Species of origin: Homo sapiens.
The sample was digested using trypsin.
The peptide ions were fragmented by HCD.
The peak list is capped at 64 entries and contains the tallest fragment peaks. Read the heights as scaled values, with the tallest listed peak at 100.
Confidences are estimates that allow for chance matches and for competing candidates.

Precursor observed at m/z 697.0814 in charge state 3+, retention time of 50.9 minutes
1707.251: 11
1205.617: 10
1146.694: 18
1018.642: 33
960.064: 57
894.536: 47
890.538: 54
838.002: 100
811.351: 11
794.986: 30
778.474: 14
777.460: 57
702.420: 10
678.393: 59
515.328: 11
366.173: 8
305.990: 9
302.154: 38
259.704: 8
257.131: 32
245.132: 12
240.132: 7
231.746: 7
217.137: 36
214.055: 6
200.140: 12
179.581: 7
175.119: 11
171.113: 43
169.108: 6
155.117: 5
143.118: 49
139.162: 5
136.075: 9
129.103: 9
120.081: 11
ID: AVMISAIEKQKLVYILNR
Estimated confidence: 99%
Elemental formula: C95H165N25O25S
Theoretical neutral mass: 2088.2129 Da
Species: Homo sapiens
Measured neutral mass: 2088.222 Da
Stretches of unproven order: A1-V2, S5-I7, E8-K9, I15-N17
Peak assignments: 136.075: Imm-Y; 143.118: a2; 171.113: b2; 175.119: y1; 217.137: int MI-CO; 245.132: int MI; 302.154: b3; 515.328: y4; 678.393: y5; 702.420: y11^2; 777.460: y6; 838.002: y14^2; 890.538: y7; 894.536: y15^2; 960.064: y16^2; 1018.642: y8; 1146.694: y9